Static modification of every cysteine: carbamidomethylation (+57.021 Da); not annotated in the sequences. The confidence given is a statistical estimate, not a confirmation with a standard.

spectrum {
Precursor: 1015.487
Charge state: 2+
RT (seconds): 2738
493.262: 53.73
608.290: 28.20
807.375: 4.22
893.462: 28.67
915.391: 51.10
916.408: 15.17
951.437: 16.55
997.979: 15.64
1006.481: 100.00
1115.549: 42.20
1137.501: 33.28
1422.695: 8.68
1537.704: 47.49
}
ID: FRTESGESKDATIDTSTGK
Match confidence: tentative
Not ruled out: none found
Measured neutral mass: 2028.959 Da
Ion assignments: {"precursor-H2O 2+": 1006.481, "y5": 493.262, "b14": 1537.704, "b10": 1137.501, "y9": 893.462, "y6": 608.290, "b13": 1422.695, "b7": 807.375}

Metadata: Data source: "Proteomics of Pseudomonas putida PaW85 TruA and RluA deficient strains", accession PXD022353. Species sampled: Pseudomonas putida KT2440. Cells grown in M9 glucose + casamino acids to mid-log (OD580 ~1.0); whole-cell proteome trypsin digested; label-free LC-MS/MS on Agilent 1200 nanoLC with LTQ Orbitrap XL; MaxQuant/Perseus quantification. Conditions of this sample: strain: PaW85 (KT2440 isogenic); material: whole cells; genotype: rluA deletion; medium: M9 glucose + casamino acids; time: mid-log phase. The peptides result from digestion with trypsin. Measured on LTQ Orbitrap XL.